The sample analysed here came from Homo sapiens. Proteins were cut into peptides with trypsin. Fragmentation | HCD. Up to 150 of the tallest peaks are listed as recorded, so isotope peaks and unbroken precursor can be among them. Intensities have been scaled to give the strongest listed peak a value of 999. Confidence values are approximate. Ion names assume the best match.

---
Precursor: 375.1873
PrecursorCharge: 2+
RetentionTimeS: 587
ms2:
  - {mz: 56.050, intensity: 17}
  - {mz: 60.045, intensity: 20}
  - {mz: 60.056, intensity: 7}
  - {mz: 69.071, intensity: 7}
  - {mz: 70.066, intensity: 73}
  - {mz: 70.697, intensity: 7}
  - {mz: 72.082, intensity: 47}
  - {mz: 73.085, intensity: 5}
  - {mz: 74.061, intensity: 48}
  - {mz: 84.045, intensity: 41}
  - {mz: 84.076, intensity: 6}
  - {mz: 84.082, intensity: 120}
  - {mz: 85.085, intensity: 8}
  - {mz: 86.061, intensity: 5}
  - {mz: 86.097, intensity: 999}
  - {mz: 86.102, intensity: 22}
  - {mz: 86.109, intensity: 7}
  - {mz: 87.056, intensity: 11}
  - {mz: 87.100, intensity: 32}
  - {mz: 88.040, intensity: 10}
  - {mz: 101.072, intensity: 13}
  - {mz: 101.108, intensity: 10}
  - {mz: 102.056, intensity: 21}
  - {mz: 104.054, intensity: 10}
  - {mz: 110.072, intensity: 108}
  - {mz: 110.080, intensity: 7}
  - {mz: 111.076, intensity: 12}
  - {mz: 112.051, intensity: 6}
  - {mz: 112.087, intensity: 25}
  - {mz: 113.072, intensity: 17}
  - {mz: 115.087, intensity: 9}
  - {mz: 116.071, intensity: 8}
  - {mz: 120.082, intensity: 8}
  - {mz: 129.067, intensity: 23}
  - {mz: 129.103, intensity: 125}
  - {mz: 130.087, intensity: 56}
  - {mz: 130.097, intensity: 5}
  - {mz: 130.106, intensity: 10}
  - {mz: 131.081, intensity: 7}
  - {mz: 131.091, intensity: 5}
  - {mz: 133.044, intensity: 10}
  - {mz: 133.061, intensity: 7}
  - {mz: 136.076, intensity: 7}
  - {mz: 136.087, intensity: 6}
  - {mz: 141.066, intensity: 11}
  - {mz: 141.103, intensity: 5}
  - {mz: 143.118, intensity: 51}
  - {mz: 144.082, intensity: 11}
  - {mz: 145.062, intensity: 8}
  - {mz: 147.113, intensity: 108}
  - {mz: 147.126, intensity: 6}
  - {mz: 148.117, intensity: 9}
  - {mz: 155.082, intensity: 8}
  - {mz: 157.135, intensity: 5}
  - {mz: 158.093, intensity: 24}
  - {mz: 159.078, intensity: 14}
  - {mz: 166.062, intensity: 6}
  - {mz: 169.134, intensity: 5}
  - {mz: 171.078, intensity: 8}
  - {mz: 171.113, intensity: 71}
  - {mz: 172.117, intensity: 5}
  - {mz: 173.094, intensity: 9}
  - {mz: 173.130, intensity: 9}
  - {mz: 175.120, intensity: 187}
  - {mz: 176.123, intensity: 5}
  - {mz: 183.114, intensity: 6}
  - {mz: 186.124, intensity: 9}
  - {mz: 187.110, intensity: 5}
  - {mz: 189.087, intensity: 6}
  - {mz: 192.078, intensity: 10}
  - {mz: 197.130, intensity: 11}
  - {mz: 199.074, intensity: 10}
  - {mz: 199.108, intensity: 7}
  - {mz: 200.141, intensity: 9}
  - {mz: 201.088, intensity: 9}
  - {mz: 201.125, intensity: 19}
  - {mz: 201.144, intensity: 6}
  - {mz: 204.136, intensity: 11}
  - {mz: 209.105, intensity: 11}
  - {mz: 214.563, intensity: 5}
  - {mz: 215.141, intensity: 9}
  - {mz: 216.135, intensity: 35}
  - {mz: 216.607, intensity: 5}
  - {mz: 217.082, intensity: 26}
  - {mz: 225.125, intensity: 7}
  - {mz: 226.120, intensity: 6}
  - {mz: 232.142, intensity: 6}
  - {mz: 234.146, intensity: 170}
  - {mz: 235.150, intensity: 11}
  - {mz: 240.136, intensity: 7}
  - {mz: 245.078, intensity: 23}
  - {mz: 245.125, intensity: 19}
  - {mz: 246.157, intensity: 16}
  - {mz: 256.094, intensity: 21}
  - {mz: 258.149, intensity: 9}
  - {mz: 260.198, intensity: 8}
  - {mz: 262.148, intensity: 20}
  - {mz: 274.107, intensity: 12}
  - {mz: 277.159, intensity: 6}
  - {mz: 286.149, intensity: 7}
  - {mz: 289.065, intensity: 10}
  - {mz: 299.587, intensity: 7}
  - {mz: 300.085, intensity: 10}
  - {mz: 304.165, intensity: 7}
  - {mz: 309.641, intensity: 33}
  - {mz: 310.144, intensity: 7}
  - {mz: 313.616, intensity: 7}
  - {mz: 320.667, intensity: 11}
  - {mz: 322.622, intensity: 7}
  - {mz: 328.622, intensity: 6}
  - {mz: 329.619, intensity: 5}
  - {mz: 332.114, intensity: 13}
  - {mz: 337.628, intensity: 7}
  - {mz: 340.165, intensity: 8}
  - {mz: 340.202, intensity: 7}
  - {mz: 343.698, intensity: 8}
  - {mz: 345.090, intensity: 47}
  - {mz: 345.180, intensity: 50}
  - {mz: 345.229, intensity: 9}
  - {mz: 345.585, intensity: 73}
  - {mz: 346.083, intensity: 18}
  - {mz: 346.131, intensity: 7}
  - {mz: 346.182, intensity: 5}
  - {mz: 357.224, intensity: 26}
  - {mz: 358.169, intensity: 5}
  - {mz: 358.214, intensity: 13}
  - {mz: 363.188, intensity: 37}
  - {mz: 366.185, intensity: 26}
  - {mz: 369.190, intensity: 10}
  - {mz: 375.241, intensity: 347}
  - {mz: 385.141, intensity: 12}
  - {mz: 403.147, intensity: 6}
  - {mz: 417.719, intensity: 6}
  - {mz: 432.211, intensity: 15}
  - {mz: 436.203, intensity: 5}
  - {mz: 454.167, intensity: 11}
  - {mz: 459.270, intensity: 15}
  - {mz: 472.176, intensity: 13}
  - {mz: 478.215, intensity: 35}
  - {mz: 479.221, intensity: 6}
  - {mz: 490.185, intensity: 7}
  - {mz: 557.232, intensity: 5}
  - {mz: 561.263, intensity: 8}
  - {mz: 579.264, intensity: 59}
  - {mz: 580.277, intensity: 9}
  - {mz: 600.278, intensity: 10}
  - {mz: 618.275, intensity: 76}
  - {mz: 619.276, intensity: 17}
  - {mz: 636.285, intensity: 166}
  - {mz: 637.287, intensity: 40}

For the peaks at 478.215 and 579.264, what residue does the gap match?
They sit 101.049 apart, and that matches threonine (T) (residue mass 101.048).

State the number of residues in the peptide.
7 amino acid residues.

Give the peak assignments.
147.113 (y1), 234.146 (y2), 363.188 (y3), 478.215 (y4), 579.264 (y5), 636.285 (y6), 171.113 (b2), 129.103 (y1-H2O), 130.087 (y1-NH3), 216.135 (y2-H2O), 345.180 (y3-H2O), 618.275 (y6-H2O), 309.641 (y6-H2O++), 143.118 (a2), 366.185 (precursor-H2O++), 131.081 (int GT-CO), 141.066 (int GT-H2O), 159.078 (int GT), 189.087 (int TD-CO), 199.074 (int TD-H2O), 217.082 (int TD), 245.078 (int DE), 256.094 (int GTD-H2O), 274.107 (int GTD), 403.147 (int GTDE), 60.045 (imm. S), 74.061 (imm. T), 84.045 (imm. E-H2O), 84.082 (imm. K-NH3), 86.097 (imm. L/I), 88.040 (imm. D), 101.108 (imm. K), 102.056 (imm. E), 85.085 (imm. K-NH3 13C), 130.106 (y1-H2O 13C), 148.117 (y1 13C), 172.117 (b2 13C), 235.150 (y2 13C), 310.144 (y6-H2O++ 13C), 479.221 (y4 13C), 619.276 (y6-H2O 13C), 637.287 (y6 13C)

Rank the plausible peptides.
1. LGTDESK 99%

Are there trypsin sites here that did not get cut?
None.

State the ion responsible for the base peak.
m/z 86.097 is imm. L/I: the immonium ion of leucine or isoleucine.

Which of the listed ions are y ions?
y1, y2, y3, y4, y5 and y6.